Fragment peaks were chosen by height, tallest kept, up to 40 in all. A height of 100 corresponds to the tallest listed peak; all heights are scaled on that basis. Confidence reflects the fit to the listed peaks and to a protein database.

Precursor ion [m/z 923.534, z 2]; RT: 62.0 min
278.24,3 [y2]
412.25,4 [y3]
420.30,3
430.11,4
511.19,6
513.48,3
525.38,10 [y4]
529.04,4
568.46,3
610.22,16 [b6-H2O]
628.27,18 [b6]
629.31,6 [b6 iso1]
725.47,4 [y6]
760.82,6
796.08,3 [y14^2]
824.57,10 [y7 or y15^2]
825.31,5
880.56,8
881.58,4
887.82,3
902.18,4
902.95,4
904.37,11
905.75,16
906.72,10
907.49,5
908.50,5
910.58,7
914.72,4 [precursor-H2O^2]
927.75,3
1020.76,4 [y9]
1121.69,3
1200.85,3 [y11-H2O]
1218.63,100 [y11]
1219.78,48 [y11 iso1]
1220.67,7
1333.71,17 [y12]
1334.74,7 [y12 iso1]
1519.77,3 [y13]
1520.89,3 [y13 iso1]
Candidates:
  VVGAWDPTVPVAEIK(+6.02)PR(+6.02), probability 99%
PTMs: a heavy SILAC label on K15 and a heavy SILAC label on R17
Monoisotopic mass: 1845.0551 Da
Explained intensity: 68%
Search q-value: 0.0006
From protein: Glutathione peroxidase 7 (Gpx7, Q99LJ6)
Protein positions: 154-170
Taxon: Mus musculus

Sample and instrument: The sample originates from Mus musculus. Experimental condition: strain: TtT/GF; material: cultured cells; silac mix: vehicle (light) and SB431542 TGFβ receptor I inhibitor (heavy); fraction: fraction 11. The enzyme used for digestion was trypsin. Acquisition was done on LTQ Orbitrap. Fragment m/z values are accurate only to about 0.5.